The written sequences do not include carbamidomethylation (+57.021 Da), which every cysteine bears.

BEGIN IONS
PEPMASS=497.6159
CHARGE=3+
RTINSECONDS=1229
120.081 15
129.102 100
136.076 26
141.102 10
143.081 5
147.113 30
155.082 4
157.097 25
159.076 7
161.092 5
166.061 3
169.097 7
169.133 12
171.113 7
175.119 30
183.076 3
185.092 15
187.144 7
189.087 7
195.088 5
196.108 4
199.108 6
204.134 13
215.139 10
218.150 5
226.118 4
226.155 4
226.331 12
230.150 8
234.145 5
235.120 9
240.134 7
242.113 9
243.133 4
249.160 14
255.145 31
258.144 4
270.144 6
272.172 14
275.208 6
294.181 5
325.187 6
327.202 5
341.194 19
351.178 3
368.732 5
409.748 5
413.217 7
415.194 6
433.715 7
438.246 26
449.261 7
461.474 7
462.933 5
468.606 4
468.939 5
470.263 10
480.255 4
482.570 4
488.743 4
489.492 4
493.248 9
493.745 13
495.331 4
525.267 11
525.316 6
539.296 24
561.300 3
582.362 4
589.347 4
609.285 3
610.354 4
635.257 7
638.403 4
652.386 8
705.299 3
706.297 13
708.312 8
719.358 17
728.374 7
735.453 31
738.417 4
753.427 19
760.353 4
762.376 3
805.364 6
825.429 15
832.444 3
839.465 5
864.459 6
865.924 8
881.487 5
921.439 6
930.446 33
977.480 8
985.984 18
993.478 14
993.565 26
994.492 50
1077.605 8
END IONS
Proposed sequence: SPTKPVQTITPHGK, 0.99
Chemical formula: C66H111N19O20; Theoretical neutral mass: 1489.8253 Da; Error: +0.4 ppm; Share of listed intensity explained: 32%; Source protein: Syntaxin-binding protein 5 (Stxbp5, Q9WU70); Order taken from the database: T3-K4, P5-V6
Fragment assignments: 129.102 y1-H2O; 147.113 y1; 157.097 a2; 185.092 b2; 199.108 b4-NH3 2+; 204.134 y2; 258.144 a3; 325.187 PVQ internal; 327.202 PTK internal; 341.194 y3; 438.246 y4; 468.606 y13 3+; 468.939 y13 3+ M+1; 539.296 y5; 582.362 a6; 610.354 b6; 652.386 y6; 738.417 b7; 753.427 y7; 839.465 b8; 864.459 y8-NH3; 881.487 y8; 1077.605 y10
Further peaks fit a co-eluting peptide: GTTPLHVAAK (2+, m/z 497.79): 159.076 b2; 218.150 y2; 470.263 b5; 525.316 y5; 638.403 y6; 735.453 y7

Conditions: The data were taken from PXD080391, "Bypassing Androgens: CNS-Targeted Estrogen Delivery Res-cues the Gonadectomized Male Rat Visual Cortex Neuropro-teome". Species sampled: Rattus norvegicus. The study asks how androgen deprivation by orchiectomy changes the visual cortex proteome of male Brown Norway rats. It also tests whether brain-targeted estradiol delivery from DHED prodrug eye drops reverses these changes. The discovery comparison is intact (naive) versus orchiectomized rats, n=5 each; a second set compares orchiectomized rats given DHED or vehicle eye drops for 21 days. The sample: strain: Brown Norway; material: visual cortex; treatment: orchiectomy. Enzyme: trypsin. Instrument = Orbitrap Exploris 480.